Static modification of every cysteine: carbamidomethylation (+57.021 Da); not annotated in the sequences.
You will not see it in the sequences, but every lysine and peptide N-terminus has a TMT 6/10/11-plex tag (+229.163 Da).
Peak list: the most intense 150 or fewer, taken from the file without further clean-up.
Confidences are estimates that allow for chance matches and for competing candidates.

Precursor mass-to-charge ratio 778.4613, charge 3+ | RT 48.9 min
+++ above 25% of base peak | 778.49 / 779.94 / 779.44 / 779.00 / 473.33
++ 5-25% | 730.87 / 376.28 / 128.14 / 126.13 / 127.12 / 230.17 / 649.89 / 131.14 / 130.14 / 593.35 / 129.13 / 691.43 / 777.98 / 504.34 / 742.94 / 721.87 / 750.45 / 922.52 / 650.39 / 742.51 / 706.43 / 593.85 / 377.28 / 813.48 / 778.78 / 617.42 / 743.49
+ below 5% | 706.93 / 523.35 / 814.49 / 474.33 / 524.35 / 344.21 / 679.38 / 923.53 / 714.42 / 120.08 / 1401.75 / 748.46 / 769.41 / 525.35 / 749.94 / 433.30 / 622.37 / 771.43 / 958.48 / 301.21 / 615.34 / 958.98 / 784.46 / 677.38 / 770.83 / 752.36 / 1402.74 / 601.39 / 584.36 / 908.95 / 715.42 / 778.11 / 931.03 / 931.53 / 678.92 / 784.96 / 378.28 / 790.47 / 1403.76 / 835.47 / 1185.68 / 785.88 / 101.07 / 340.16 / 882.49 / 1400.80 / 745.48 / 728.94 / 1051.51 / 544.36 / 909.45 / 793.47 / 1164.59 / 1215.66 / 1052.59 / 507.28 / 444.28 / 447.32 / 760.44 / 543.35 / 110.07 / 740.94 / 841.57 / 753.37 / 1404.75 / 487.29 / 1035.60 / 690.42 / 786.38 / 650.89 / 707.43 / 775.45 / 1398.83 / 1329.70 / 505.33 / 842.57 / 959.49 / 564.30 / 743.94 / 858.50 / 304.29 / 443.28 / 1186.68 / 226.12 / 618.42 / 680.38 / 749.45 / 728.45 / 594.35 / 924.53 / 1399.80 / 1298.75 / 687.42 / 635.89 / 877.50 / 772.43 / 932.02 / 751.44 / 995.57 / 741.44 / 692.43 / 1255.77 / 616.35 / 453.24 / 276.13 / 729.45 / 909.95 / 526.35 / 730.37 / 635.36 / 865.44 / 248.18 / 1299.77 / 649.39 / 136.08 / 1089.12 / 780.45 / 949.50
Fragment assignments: y1 +K (376.28) | y2 +P (473.33) | y3 +Q (601.39) | y4 +F (748.46) | y6 +SS (922.52) | y7 +I (1035.60) | b8 (1185.68) | b8 2+ (593.35) | b9 +L (1298.75) | b9 2+ (649.89) | b10 2+ +I (706.43) | b11 2+ +S (749.94) | b12 2+ +S (793.47) | b14 2+ +FQ (931.03) | y3-NH3 (584.36) | b11-H2O 2+ (740.94) | b12-H2O 2+ (784.46) | imm. Q (101.07) | imm. F (120.08) | imm. Y (136.08) | whole tag (230.17) | reporter (126.13) | reporter (127.12) | reporter (128.14) | reporter (129.13) | reporter (130.14) | reporter (131.14) | y1 M+1 (377.28) | y1 M+2 (378.28) | y2 M+1 (474.33) | b8 2+ M+1 (593.85) | b8 2+ M+2 (594.35) | b9 2+ M+1 (650.39) | b9 2+ M+2 (650.89) | b10 2+ M+1 (706.93) | b11-H2O 2+ M+1 (741.44) | b12-H2O 2+ M+1 (784.96) | y6 M+1 (923.53) | y6 M+2 (924.53) | b14 2+ M+1 (931.53) | b8 M+1 (1186.68)
Putative IDs:
* YRPLPSLELISSFQPK	firm
Mods: only the fixed ones; Backbone bonds with an ion: 8 of 15; Neutral mass: 2332.362 Da; Cleavage: one end was not made by the enzyme; Order not fixed by the main ion series: Y1-E8

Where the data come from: Organism(s): Rattus norvegicus. Sample details: material: adenohypophysis; multiplexed conditions: negative control and GnRH (gonadorelin) treated. Digestion: trypsin. Instrument = Q Exactive HF; fragmentation = HCD.